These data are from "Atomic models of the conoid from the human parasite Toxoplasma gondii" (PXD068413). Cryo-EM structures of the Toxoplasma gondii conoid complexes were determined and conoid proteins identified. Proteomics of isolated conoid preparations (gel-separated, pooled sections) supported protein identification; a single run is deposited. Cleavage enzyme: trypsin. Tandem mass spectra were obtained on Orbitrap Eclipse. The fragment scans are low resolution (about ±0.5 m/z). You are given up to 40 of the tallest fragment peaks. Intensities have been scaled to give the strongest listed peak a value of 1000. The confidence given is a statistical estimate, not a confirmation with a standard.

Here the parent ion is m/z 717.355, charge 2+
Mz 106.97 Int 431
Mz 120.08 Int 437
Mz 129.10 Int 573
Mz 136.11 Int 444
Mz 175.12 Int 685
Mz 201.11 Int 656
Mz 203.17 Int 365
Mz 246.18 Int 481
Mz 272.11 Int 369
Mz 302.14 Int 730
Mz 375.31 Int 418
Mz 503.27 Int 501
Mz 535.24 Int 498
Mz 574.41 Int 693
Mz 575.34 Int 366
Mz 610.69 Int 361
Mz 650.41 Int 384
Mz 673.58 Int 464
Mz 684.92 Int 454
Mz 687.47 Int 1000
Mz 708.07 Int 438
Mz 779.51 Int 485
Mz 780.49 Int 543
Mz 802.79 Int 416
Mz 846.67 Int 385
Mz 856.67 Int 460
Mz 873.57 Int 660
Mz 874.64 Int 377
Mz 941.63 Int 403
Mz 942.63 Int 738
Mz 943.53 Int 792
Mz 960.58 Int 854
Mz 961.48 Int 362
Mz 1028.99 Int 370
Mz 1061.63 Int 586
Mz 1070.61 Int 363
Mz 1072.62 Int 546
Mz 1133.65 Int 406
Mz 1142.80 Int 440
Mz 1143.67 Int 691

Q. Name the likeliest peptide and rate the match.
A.
#1 SDVATSWLAQEAR: 0.99

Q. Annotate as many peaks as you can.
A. 246.18 [y2]; 375.31 [y3]; 503.27 [y4]; 574.41 [y5]; 687.47 [y6]; 873.57 [y7]; 960.58 [y8]; 1061.63 [y9]; 203.17 [b2]; 302.14 [b3]; 175.12 [a2 or y1]; 874.64 [y7 13C]; 961.48 [y8 13C]

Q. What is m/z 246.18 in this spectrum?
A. Peak m/z 246.18 -> y2: the last 2 residues (AR), charge 1+.